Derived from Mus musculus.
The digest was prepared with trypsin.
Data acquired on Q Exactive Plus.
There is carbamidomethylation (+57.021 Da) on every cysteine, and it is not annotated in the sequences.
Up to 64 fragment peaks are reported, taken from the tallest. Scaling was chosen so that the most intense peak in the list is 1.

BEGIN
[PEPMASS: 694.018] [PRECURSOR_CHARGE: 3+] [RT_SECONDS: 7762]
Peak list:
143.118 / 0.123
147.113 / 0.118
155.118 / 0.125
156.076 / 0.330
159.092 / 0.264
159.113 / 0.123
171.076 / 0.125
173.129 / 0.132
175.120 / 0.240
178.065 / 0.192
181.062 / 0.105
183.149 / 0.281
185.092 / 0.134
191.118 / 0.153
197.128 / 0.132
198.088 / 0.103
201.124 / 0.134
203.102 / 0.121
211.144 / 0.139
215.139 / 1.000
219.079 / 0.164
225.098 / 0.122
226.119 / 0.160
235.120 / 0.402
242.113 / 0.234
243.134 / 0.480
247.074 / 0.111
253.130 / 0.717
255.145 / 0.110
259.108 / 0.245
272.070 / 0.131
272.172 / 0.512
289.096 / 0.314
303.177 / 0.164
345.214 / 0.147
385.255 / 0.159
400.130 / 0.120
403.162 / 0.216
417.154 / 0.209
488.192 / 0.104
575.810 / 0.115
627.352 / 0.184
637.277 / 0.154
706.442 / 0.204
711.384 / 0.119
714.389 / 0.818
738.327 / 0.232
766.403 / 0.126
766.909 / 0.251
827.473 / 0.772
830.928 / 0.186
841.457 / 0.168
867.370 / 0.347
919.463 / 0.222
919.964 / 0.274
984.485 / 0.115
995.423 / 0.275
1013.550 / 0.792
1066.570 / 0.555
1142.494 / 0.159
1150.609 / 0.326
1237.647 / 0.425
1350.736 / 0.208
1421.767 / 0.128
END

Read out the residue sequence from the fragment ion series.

Converting the precursor at m/z 694.018 (3+) to neutral mass gives 2079.032 Da.

y ladder, read from the C-terminal end, beginning with water plus a proton (19.018):
y1 175.120: +156.102 = R
y2 272.172: +97.052 = P
y3 385.255: +113.083 = L/I
y5 627.352: +242.097 = possibly N + Q (order not shown)
y6 714.389: +87.037 = S
y7 827.473: +113.084 = L/I
y8 1013.550: +186.077 = W
y9 1150.609: +137.059 = H
y10 1237.647: +87.038 = S
y11 1350.736: +113.089 = L/I
y12 1421.767: +71.031 = A
Subtract the last y ion from the whole peptide (MH+): 658.27 = an unread stretch

b ions in order from the N-terminus, measured from a proton (1.007):
b2 243.134: +242.127 = possibly E + L/I, or K + N (order not shown)
b3 403.162: +160.028 = C(+57.02)

b 403.162 plus y 1421.767 differs from the neutral mass plus two protons by 256.12 = tentatively Q + Q

The steps fix [242.127]C[256.12]ALSHWLS[242.097]LPR, where a mass stands for residues that they leave open. L = Leu or Ile.

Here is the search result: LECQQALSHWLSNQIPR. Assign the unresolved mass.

242.127 Da is LE, whose residues add up to 242.127.
256.12 Da is QQ, whose residues add up to 256.117.
242.097 Da is NQ, whose residues add up to 242.102.
The whole peptide comes to 2079.032 Da, against 2079.032 measured.

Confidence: 0.99
Identified fragments: {"159.09": "imm. W", "173.13": "internal LS-CO", "175.12": "y1", "183.15": "internal IP-CO", "201.12": "internal LS", "211.14": "internal IP", "215.14": "a2", "225.10": "internal SH", "243.13": "b2", "255.15": "y2-NH3", "272.17": "y2", "289.10": "internal CQ", "385.26": "y3", "403.16": "b3", "417.15": "internal CQQ", "488.19": "internal CQQA", "575.81": "y9^2", "627.35": "y5", "711.38": "y12^2", "714.39": "y6", "766.40": "y13-H2O^2", "766.91": "y13-NH3^2", "827.47": "y7", "830.93": "y14-NH3^2", "919.46": "y15^2", "919.96": "y15^2 isotope", "1013.55": "y8", "1150.61": "y9", "1237.65": "y10", "1350.74": "y11", "1421.77": "y12"}